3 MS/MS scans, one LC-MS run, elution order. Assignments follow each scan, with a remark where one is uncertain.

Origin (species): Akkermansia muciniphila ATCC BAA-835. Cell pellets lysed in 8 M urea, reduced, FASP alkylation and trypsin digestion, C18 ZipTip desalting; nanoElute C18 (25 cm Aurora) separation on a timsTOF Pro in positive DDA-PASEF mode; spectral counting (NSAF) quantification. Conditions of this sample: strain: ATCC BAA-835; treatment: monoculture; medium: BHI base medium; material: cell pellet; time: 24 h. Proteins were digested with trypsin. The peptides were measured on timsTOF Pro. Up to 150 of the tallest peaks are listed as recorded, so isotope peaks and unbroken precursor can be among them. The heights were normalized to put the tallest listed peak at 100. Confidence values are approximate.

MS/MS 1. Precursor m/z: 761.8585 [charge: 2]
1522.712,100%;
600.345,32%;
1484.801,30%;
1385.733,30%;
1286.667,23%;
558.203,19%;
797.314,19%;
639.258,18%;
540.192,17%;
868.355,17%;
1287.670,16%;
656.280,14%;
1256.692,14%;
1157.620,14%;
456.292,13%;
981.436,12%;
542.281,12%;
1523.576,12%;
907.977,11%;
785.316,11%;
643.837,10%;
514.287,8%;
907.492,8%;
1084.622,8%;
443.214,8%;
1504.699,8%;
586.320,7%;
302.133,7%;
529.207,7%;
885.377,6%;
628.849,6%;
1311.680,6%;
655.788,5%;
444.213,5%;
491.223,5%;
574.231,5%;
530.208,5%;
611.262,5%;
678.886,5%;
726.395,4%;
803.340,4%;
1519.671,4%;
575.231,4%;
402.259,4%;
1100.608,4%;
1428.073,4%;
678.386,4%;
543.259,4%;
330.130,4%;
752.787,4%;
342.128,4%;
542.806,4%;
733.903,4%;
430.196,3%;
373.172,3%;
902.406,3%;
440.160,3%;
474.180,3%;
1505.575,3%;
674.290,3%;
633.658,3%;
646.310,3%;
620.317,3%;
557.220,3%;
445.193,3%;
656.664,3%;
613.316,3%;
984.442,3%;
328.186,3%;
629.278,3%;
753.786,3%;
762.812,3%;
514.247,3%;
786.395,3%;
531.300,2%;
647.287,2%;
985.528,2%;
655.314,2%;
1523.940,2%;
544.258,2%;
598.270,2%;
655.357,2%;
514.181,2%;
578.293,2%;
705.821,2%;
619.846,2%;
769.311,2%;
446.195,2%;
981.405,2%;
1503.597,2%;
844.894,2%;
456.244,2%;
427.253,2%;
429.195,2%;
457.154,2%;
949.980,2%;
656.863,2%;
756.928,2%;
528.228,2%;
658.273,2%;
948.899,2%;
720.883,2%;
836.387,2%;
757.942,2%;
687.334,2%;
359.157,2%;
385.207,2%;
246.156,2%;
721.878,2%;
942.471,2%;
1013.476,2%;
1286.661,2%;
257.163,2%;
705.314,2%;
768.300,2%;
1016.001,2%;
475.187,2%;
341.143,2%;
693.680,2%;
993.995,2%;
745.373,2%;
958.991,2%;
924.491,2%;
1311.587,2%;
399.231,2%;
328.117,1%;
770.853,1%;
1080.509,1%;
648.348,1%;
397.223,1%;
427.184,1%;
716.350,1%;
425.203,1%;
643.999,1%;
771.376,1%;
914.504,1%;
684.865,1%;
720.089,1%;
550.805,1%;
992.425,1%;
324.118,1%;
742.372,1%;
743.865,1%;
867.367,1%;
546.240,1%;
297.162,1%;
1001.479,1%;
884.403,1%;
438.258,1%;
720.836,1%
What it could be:
1) LVDDVLAC[Trioxidation]DEARR: 0.40
Ions assigned: 328.186: b3, 402.259: y3, 425.203: b4-H2O, 443.214: b4, 491.223: y8++, 514.287: a5, 531.300: y4, 542.281: b5, 598.270: y10++, 655.357: b6, 655.788: y11++, 705.314: y12++, 705.821: y12++ 13C, 726.395: b7, 797.314: y6, 868.355: y7, 981.436: y8, 992.425: b9, 1080.509: y9, 1522.712: p

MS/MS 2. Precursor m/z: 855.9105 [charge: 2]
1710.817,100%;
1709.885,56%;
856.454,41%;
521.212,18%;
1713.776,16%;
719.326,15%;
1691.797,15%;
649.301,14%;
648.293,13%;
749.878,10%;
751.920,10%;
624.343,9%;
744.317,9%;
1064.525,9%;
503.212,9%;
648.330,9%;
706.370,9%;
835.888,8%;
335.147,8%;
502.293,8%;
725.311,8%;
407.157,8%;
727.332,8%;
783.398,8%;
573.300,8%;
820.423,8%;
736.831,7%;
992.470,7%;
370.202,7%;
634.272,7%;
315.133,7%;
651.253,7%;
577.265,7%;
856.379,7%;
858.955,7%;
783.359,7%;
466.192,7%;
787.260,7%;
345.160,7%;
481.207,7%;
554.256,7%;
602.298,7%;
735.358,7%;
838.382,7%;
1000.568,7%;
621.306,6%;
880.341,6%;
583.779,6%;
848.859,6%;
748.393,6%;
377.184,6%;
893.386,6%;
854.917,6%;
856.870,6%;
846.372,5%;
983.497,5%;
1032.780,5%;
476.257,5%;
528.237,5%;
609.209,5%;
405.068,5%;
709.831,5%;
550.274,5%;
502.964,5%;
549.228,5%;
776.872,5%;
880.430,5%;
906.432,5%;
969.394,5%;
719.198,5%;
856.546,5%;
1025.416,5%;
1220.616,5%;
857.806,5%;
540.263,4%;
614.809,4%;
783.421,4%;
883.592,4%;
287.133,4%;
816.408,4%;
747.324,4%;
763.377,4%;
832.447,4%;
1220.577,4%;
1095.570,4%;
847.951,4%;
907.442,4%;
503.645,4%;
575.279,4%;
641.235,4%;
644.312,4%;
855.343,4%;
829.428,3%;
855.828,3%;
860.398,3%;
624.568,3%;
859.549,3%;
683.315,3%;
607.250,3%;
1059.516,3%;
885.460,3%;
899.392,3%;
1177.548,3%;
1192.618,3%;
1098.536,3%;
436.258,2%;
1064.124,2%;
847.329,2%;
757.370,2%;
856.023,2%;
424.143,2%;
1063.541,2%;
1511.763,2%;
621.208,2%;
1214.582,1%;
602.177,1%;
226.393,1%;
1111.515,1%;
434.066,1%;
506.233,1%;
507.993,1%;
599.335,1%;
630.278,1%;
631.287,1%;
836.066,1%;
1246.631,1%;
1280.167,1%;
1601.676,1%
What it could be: no peptide assigned

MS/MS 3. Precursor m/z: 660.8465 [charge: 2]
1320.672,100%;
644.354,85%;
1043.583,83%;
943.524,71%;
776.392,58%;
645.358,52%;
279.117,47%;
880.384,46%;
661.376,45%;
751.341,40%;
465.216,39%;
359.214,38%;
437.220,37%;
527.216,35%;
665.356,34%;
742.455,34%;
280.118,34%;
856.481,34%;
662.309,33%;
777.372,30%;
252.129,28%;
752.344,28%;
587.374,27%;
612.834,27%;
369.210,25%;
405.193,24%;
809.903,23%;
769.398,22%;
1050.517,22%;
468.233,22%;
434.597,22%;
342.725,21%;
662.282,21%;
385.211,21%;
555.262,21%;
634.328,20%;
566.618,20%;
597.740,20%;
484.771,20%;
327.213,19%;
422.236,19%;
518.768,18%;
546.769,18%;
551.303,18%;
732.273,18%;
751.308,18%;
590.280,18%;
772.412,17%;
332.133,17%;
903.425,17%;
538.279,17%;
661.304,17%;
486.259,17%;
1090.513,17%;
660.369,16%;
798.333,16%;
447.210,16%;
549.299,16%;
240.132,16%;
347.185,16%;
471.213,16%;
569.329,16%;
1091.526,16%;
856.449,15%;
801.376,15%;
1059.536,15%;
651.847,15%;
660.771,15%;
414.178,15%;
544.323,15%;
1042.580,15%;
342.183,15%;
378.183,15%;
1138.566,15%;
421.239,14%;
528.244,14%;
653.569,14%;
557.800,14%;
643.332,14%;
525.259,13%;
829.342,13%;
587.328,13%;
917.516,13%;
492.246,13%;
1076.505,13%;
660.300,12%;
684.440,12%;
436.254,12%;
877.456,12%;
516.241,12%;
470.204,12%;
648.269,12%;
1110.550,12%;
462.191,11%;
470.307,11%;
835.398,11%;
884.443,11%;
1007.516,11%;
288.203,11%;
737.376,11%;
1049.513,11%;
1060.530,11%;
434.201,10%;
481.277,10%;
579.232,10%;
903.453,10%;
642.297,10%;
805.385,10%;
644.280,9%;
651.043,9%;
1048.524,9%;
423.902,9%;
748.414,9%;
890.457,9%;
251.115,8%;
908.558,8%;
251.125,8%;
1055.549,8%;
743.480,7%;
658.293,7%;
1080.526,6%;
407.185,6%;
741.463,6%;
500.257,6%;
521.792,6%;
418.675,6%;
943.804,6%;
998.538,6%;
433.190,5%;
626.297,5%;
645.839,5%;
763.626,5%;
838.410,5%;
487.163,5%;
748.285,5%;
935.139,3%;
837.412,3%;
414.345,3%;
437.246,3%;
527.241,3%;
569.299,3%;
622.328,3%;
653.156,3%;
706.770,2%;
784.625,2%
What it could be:
1) FMVSDGPVSLLR: 0.90
Monoisotopic mass: 1319.6908 Da; Precursor mass error: -9.3 ppm; Source protein: Glycoside hydrolase family 31 (Amuc_1008, B2UQU9); Order not fixed by the main ion series: P7-L10, L11-R12
Ions assigned: 251.125: a2, 279.117: b2, 288.203: y2, 342.725: y6++, 378.183: b3, 437.220: a4, 447.210: b4-H2O, 465.216: b4, 470.307: y4-H2O, 521.792: y10++, 587.328: y11++, 651.847: p-H2O++, 684.440: y6, 741.463: y7, 856.481: y8, 943.524: y9, 1042.580: y10